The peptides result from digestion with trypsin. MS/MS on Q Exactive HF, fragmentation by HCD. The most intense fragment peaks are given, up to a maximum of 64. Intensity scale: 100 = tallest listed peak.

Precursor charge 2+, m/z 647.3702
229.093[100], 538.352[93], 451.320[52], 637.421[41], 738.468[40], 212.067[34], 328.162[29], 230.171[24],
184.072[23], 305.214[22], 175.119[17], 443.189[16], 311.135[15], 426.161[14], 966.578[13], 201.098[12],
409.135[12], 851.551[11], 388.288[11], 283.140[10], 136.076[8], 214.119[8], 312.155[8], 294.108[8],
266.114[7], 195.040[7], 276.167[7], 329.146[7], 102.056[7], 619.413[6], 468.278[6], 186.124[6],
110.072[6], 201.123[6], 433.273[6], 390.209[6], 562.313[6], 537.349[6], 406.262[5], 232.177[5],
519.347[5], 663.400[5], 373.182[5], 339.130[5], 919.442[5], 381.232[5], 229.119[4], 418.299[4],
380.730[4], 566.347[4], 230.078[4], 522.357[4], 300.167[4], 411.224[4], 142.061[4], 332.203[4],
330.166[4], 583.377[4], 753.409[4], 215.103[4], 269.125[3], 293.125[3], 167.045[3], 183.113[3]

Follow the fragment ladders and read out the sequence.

The precursor is at m/z 647.3702, its charge is 2+, and its neutral mass is 1292.726 Da.

Here is the y series, read from the C-terminus and starting from water plus a proton (19.018):
y1 451.320: +432.302 = K(+304.21)
y2 538.352: +87.032 = S
y3 637.421: +99.069 = V
y4 738.468: +101.047 = T
y5 851.551: +113.083 = L/I
y6 966.578: +115.027 = D
Intact peptide (MH+) less the final y ion: 327.16 = a gap (residues unknown)

b-ion series, N-terminus onward, starting at 1.007 (a proton):
b2 229.093: +228.086 = a gap (could be M + P, or N + N, in either order)
b3 328.162: +99.069 = V
b4 443.189: +115.027 = D

From these steps alone: [228.086]VDLTVSK(+304.21). I and L are not distinguished.

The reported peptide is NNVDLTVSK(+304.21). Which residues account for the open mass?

228.086 Da is NN, whose residues add up to 228.086.
Calculated mass 1292.726 Da; observed 1292.726 Da.

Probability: 0.99
Ions assigned: internal-TV-H2O 183.113, internal-NV-CO 186.124, a2+ 201.098, internal-TV 201.123, b2-NH3+ 212.067, internal-NV 214.119, internal-VD 215.103, b2+ 229.093, internal-DL 229.119, a3+ 300.167, cleaved tag 305.214, b3-NH3+ 311.135, internal-DLT-H2O 312.155, b3+ 328.162, internal-NVD 329.146, internal-DLT 330.166, b4-NH3+ 426.161, b4+ 443.189, y1+ 451.320, y2+ 538.352, y3-H2O+ 619.413, y3+ 637.421, y4+ 738.468, y5+ 851.551, y6+ 966.578